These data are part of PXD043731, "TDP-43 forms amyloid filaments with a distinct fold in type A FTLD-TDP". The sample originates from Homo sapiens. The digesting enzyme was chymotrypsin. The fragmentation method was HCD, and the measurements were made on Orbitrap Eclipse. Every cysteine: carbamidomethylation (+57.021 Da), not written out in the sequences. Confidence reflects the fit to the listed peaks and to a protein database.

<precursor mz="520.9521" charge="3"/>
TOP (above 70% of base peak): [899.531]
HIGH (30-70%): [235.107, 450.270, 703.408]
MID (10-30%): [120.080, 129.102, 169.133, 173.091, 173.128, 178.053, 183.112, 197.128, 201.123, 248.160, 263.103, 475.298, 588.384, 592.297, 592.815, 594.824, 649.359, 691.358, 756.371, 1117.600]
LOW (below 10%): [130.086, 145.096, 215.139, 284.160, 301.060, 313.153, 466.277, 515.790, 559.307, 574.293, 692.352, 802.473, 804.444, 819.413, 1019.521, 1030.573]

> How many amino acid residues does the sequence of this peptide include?
Residues: 15.

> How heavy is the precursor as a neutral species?
By the relation M = (m/z − 1.00728) × 3, M is 1559.834 Da.

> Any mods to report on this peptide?
No modification to report.

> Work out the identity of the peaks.
475.298 is y4 | 588.384 is y5 +I | 703.408 is y6 +D | 802.473 is y7 +V | 899.531 is y8 +P | 450.270 is y8^2 | 1030.573 is y9 +M | 515.790 is y9^2 | 1117.600 is y10 +S | 559.307 is y10^2 | 594.824 is y11^2 +A | 201.123 is b2 +VT | 183.112 is b2-18 | 284.160 is b3-18 | 173.128 is a2 | 145.096 is TA-28 internal | 169.133 is PV-28 internal | 173.091 is TA internal | 197.128 is PV internal

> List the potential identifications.
VTTAASMPVDIAKTR
Conf.: almost certain

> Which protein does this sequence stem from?
Mitochondrial 2-oxoglutarate/malate carrier protein (SLC25A11, Q02978), residues 232 to 246.